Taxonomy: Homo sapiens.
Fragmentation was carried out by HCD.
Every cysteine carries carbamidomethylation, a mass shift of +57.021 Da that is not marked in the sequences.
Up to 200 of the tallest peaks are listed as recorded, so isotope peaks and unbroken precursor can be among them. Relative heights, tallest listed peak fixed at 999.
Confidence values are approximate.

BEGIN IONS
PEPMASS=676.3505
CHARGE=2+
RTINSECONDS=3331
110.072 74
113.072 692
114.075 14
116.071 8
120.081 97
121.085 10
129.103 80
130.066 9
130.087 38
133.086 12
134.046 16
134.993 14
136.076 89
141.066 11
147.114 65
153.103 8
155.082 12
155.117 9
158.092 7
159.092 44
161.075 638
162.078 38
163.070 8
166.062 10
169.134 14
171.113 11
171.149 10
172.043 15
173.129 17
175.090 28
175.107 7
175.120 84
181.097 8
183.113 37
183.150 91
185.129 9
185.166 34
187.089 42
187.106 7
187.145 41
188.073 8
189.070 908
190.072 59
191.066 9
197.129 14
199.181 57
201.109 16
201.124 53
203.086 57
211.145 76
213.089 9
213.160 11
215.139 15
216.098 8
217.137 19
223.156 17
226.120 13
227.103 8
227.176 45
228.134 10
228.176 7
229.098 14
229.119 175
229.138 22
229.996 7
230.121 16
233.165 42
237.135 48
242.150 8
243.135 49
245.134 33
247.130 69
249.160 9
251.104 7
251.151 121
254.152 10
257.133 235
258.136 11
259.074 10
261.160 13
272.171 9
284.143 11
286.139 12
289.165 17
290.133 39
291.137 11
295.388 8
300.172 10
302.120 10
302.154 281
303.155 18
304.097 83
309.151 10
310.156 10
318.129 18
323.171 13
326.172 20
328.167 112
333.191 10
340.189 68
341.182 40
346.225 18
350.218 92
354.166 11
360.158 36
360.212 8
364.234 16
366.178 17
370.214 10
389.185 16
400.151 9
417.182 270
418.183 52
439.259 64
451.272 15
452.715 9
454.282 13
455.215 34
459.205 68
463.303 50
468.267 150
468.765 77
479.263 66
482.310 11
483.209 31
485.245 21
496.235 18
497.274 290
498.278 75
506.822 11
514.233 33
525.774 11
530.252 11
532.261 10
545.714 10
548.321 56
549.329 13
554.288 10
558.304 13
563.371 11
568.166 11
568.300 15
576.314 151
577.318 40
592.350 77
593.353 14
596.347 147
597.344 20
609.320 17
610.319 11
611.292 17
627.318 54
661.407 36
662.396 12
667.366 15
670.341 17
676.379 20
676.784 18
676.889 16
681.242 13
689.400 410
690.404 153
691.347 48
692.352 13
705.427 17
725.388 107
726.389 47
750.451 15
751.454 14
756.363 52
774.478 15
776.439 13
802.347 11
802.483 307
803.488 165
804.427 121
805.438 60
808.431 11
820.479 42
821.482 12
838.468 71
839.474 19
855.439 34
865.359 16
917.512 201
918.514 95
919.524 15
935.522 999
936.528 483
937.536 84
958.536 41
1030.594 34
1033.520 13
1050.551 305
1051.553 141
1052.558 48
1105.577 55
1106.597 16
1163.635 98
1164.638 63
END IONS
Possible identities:
* GMLDPLEVHLLD, probability 99%
Modified residues: none | Chemical formula: C60H98N14O19S | Monoisotopic mass: 1350.6853 Da | Explained intensity: 66% | Organism: Homo sapiens | Observed mass: 1350.686 Da
Ions assigned:
134.05,y1
247.13,y2
360.21,y3
497.27,y4
596.35,y5
725.39,y6
838.47,y7
935.52,y8
468.27,y8^2
1050.55,y9
525.77,y9^2
1163.64,y10
189.07,b2
302.15,b3
417.18,b4
514.23,b5
627.32,b6
756.36,b7
855.44,b8
1105.58,b10
229.12,y2-18
479.26,y4-18
917.51,y8-18
284.14,b3-18
161.08,a2
389.19,a4
183.15,internal PL-28
199.18,internal LL-28
211.15,internal PL
213.09,internal DP
215.14,internal LE-28
217.14,internal ML-28
223.16,internal HL-28
227.18,internal LL
237.14,internal VH
243.14,internal LE
245.13,internal ML
251.15,internal HL
326.17,internal LDP
340.19,internal PLE
350.22,internal VHL
360.16,internal MLD
364.23,internal HLL
366.18,internal EVH
439.26,internal LDPL
455.22,internal DPLE
463.30,internal VHLL
576.31,internal PLEVH
689.40,internal PLEVHL
110.07,imm H
162.08,a2 isotope
190.07,b2 isotope
230.12,y2-18 isotope
303.16,b3 isotope
418.18,b4 isotope
468.77,y8^2 isotope
498.28,y4 isotope
577.32,internal PLEVH isotope
690.40,internal PLEVHL isotope
726.39,y6 isotope
839.47,y7 isotope
918.51,y8-18 isotope
919.52,y8-18 2nd isotope
936.53,y8 isotope
937.54,y8 2nd isotope
1051.55,y9 isotope
1052.56,y9 2nd isotope
1164.64,y10 isotope